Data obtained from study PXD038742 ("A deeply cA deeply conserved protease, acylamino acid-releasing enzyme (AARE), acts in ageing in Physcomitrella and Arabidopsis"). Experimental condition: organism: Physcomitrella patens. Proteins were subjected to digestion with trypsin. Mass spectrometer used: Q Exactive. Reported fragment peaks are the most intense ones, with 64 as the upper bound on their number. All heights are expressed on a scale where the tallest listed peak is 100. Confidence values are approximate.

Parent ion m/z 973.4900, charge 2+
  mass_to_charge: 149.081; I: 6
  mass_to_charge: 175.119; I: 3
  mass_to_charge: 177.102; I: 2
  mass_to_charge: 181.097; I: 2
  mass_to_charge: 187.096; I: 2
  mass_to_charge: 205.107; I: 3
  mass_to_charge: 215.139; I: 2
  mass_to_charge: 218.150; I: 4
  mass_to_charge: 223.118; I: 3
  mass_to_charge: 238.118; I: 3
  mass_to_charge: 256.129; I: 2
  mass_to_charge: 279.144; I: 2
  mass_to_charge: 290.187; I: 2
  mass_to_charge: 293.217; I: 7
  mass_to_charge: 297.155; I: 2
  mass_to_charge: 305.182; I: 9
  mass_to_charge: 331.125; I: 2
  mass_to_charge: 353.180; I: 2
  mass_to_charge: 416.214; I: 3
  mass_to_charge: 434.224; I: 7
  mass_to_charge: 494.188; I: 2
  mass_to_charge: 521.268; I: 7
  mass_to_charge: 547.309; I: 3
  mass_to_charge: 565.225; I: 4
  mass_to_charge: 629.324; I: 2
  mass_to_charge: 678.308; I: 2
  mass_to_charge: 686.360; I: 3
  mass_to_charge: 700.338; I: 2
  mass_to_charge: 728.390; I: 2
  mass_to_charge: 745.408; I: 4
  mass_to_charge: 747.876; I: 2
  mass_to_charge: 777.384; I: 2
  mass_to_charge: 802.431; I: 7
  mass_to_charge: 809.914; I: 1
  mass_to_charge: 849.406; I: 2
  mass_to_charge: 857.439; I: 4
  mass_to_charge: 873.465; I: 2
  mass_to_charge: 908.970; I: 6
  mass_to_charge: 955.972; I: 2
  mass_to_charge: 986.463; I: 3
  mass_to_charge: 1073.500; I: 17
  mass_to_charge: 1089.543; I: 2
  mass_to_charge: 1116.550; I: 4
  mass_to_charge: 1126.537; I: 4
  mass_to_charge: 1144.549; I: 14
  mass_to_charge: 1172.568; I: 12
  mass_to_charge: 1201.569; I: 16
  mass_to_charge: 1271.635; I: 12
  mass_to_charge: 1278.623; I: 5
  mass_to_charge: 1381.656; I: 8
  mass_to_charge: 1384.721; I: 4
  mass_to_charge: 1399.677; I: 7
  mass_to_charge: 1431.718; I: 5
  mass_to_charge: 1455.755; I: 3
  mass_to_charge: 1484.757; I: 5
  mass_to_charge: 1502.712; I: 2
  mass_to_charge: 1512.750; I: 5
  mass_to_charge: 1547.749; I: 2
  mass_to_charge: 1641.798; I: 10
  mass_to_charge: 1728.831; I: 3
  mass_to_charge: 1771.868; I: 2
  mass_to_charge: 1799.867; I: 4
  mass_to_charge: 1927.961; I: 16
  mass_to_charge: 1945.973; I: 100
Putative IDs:
1. EIRESIEDTAGPTIESAK (confidence 99%)
PTMs: none | Chemical formula: C81H136N22O33 | Theoretical neutral mass: 1944.9640 Da | From protein: Large ribosomal subunit protein uL18c (LOC112288294, A0A2K1JTI0) | Observed mass: 1944.965 Da | Residues the ladder does not order: I2-R3, E4-I6, D8-T9, P12-T13
Matched peaks:
  mass_to_charge: 149.081; I: 6; annotation: none
  mass_to_charge: 175.119; I: 3; annotation: none
  mass_to_charge: 177.102; I: 2; annotation: none
  mass_to_charge: 181.097; I: 2; annotation: none
  mass_to_charge: 187.096; I: 2; annotation: none
  mass_to_charge: 205.107; I: 3; annotation: none
  mass_to_charge: 215.139; I: 2; annotation: a2
  mass_to_charge: 218.150; I: 4; annotation: y2
  mass_to_charge: 223.118; I: 3; annotation: none
  mass_to_charge: 238.118; I: 3; annotation: internal GPT-H2O
  mass_to_charge: 256.129; I: 2; annotation: internal GPT
  mass_to_charge: 279.144; I: 2; annotation: none
  mass_to_charge: 290.187; I: 2; annotation: none
  mass_to_charge: 293.217; I: 7; annotation: none
  mass_to_charge: 297.155; I: 2; annotation: none
  mass_to_charge: 305.182; I: 9; annotation: y3
  mass_to_charge: 331.125; I: 2; annotation: none
  mass_to_charge: 353.180; I: 2; annotation: none
  mass_to_charge: 416.214; I: 3; annotation: y4-H2O
  mass_to_charge: 434.224; I: 7; annotation: y4
  mass_to_charge: 494.188; I: 2; annotation: none
  mass_to_charge: 521.268; I: 7; annotation: none
  mass_to_charge: 547.309; I: 3; annotation: y5
  mass_to_charge: 565.225; I: 4; annotation: none
  mass_to_charge: 629.324; I: 2; annotation: none
  mass_to_charge: 678.308; I: 2; annotation: none
  mass_to_charge: 686.360; I: 3; annotation: none
  mass_to_charge: 700.338; I: 2; annotation: b13++
  mass_to_charge: 728.390; I: 2; annotation: b6
  mass_to_charge: 745.408; I: 4; annotation: y7
  mass_to_charge: 747.876; I: 2; annotation: b14-H2O++
  mass_to_charge: 777.384; I: 2; annotation: none
  mass_to_charge: 802.431; I: 7; annotation: y8
  mass_to_charge: 809.914; I: 1; annotation: none
  mass_to_charge: 849.406; I: 2; annotation: none
  mass_to_charge: 857.439; I: 4; annotation: b7
  mass_to_charge: 873.465; I: 2; annotation: y9
  mass_to_charge: 908.970; I: 6; annotation: y17++
  mass_to_charge: 955.972; I: 2; annotation: none
  mass_to_charge: 986.463; I: 3; annotation: none
  mass_to_charge: 1073.500; I: 17; annotation: none
  mass_to_charge: 1089.543; I: 2; annotation: y11
  mass_to_charge: 1116.550; I: 4; annotation: a10
  mass_to_charge: 1126.537; I: 4; annotation: b10-H2O
  mass_to_charge: 1144.549; I: 14; annotation: b10
  mass_to_charge: 1172.568; I: 12; annotation: none
  mass_to_charge: 1201.569; I: 16; annotation: b11
  mass_to_charge: 1271.635; I: 12; annotation: none
  mass_to_charge: 1278.623; I: 5; annotation: none
  mass_to_charge: 1381.656; I: 8; annotation: b13-H2O
  mass_to_charge: 1384.721; I: 4; annotation: none
  mass_to_charge: 1399.677; I: 7; annotation: b13
  mass_to_charge: 1431.718; I: 5; annotation: none
  mass_to_charge: 1455.755; I: 3; annotation: none
  mass_to_charge: 1484.757; I: 5; annotation: a14
  mass_to_charge: 1502.712; I: 2; annotation: none
  mass_to_charge: 1512.750; I: 5; annotation: b14
  mass_to_charge: 1547.749; I: 2; annotation: y15
  mass_to_charge: 1641.798; I: 10; annotation: b15
  mass_to_charge: 1728.831; I: 3; annotation: b16
  mass_to_charge: 1771.868; I: 2; annotation: a17
  mass_to_charge: 1799.867; I: 4; annotation: b17
  mass_to_charge: 1927.961; I: 16; annotation: none
  mass_to_charge: 1945.973; I: 100; annotation: parent